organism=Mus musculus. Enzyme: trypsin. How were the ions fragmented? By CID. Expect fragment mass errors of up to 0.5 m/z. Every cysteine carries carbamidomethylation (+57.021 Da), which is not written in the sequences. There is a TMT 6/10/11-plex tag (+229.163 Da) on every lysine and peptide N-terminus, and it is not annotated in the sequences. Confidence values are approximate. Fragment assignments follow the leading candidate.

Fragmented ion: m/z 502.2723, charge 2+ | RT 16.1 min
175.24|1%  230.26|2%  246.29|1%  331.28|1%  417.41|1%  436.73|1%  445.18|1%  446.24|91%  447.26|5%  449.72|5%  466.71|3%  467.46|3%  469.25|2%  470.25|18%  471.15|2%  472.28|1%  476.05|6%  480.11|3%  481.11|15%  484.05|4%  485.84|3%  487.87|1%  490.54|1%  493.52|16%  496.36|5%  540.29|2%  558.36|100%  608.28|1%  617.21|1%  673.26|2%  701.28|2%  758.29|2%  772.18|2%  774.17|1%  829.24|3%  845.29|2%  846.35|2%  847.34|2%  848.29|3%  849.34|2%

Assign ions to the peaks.
y6 (558.36); b2 (446.24); parent-H2O^2 (493.52); b2 isotope (447.26); b7 (829.24); b5 (701.28); b6 (772.18)

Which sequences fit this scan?
TDPSAAGR, very likely

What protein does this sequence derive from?
E1A-binding protein p400 (Ep400, Q8CHI8), residues 2210 to 2217.